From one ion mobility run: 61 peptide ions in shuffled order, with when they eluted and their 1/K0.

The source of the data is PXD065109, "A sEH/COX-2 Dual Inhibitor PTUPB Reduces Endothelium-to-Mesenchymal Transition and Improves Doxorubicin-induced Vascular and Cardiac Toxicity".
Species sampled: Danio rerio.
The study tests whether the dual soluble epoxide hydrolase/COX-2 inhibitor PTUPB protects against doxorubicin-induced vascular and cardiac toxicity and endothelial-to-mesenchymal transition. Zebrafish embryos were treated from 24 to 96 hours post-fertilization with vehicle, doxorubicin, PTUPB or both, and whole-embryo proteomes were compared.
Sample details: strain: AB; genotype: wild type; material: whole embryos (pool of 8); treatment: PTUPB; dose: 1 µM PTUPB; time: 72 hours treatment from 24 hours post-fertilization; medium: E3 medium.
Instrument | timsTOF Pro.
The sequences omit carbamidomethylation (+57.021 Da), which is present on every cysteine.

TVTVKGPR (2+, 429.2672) RT 19.2 min; 1/K0 = 0.781
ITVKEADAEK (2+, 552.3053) RT 20.4 min; 1/K0 = 0.842
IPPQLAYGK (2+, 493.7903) RT 29.9 min; 1/K0 = 0.806
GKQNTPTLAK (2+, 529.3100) RT 19.2 min; 1/K0 = 0.834
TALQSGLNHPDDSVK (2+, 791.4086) RT 25.9 min; 1/K0 = 1.023
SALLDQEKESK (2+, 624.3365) RT 21.9 min; 1/K0 = 0.934
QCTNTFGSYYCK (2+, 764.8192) RT 29.7 min; 1/K0 = 0.973
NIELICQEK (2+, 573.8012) RT 32.2 min; 1/K0 = 0.860
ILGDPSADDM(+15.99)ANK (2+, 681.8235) RT 24.7 min; 1/K0 = 0.925
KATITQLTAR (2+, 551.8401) RT 25.4 min; 1/K0 = 0.885
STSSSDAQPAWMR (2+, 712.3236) RT 30.3 min; 1/K0 = 0.910
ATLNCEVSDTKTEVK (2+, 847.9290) RT 25.2 min; 1/K0 = 1.063
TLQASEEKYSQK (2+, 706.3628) RT 20.7 min; 1/K0 = 0.979
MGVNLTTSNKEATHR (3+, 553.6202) RT 24.2 min; 1/K0 = 0.796
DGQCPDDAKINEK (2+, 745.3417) RT 19.8 min; 1/K0 = 0.958
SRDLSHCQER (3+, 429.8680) RT 15.1 min; 1/K0 = 0.725
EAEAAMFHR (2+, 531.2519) RT 24.8 min; 1/K0 = 0.847
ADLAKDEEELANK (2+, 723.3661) RT 27.6 min; 1/K0 = 0.985
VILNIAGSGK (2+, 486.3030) RT 33.9 min; 1/K0 = 0.792
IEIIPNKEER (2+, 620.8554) RT 28.6 min; 1/K0 = 0.913
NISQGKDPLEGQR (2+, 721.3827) RT 24.1 min; 1/K0 = 0.969
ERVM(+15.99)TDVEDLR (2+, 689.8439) RT 26.8 min; 1/K0 = 0.951
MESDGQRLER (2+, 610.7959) RT 19.2 min; 1/K0 = 0.884
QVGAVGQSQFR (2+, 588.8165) RT 25.9 min; 1/K0 = 0.876
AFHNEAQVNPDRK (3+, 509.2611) RT 20.0 min; 1/K0 = 0.779
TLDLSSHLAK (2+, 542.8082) RT 30.1 min; 1/K0 = 0.878
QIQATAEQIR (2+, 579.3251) RT 25.9 min; 1/K0 = 0.878
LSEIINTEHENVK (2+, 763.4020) RT 62.4 min; 1/K0 = 1.012
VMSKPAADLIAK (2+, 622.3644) RT 29.5 min; 1/K0 = 0.915
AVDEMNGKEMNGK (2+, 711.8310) RT 20.7 min; 1/K0 = 0.947
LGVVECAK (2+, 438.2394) RT 24.4 min; 1/K0 = 0.766
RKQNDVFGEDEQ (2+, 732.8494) RT 23.2 min; 1/K0 = 0.938
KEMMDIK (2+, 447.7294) RT 23.2 min; 1/K0 = 0.765
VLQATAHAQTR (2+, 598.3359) RT 19.2 min; 1/K0 = 0.883
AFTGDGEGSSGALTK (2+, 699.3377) RT 25.6 min; 1/K0 = 0.928
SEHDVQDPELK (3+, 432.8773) RT 22.1 min; 1/K0 = 0.722
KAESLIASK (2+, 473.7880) RT 21.1 min; 1/K0 = 0.780
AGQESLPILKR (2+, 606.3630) RT 32.4 min; 1/K0 = 0.888
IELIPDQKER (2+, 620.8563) RT 31.5 min; 1/K0 = 0.899
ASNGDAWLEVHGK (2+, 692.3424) RT 30.1 min; 1/K0 = 0.980
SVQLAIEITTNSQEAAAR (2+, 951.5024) RT 59.8 min; 1/K0 = 1.153
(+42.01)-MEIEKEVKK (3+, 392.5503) RT 29.4 min; 1/K0 = 0.655
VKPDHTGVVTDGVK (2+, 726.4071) RT 21.8 min; 1/K0 = 0.966
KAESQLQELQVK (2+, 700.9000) RT 28.5 min; 1/K0 = 0.978
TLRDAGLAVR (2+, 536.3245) RT 26.6 min; 1/K0 = 0.852
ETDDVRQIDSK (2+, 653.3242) RT 20.8 min; 1/K0 = 0.907
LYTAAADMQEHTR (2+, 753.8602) RT 25.9 min; 1/K0 = 1.042
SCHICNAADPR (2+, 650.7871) RT 19.8 min; 1/K0 = 0.903
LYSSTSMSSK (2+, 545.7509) RT 21.8 min; 1/K0 = 0.832
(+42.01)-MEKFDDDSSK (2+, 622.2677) RT 27.5 min; 1/K0 = 0.901
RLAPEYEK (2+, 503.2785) RT 21.3 min; 1/K0 = 0.814
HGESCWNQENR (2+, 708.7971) RT 19.3 min; 1/K0 = 0.910
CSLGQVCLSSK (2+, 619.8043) RT 30.9 min; 1/K0 = 0.896
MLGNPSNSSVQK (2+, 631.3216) RT 23.3 min; 1/K0 = 0.880
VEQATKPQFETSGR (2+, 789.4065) RT 23.2 min; 1/K0 = 0.996
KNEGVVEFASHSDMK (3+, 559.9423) RT 28.3 min; 1/K0 = 0.832
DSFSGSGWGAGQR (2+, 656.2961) RT 29.6 min; 1/K0 = 0.885
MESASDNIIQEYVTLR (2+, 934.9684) RT 66.5 min; 1/K0 = 1.095
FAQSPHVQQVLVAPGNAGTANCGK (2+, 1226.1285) RT 62.5 min; 1/K0 = 1.250
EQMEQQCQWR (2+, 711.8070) RT 24.8 min; 1/K0 = 0.897
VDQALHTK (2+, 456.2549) RT 16.5 min; 1/K0 = 0.788